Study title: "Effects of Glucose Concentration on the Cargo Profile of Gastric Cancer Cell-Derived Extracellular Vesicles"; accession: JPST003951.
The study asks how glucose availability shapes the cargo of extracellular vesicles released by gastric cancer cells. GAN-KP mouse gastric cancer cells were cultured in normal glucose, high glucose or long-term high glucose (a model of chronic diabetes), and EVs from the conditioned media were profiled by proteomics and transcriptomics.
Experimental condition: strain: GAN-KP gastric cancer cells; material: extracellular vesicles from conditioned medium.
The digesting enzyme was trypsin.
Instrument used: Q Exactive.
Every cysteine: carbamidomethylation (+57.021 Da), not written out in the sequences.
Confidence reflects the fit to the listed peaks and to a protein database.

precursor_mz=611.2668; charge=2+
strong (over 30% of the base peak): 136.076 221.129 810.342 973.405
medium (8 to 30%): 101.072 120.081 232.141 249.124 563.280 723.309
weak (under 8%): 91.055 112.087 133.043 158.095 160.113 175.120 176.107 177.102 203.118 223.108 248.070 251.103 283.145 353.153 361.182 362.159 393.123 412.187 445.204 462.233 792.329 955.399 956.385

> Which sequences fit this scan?
TFYSCTTEGR
P(correct): 99%

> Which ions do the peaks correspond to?
m/z 175.120: y1
m/z 232.141: y2
m/z 361.182: y3
m/z 462.233: y4
m/z 563.280: y5
m/z 723.309: y6
m/z 362.159: y6++
m/z 810.342: y7
m/z 973.405: y8
m/z 249.124: b2
m/z 412.187: b3
m/z 158.095: y1-NH3
m/z 445.204: y4-NH3
m/z 353.153: y6-H2O++
m/z 792.329: y7-H2O
m/z 955.399: y8-H2O
m/z 956.385: y8-NH3
m/z 221.129: a2
m/z 223.108: int(YS-CO)
m/z 248.070: int(SC)
m/z 251.103: int(YS)
m/z 112.087: imm R-NH3
m/z 120.081: imm F
m/z 133.043: imm C(cam)
m/z 136.076: imm Y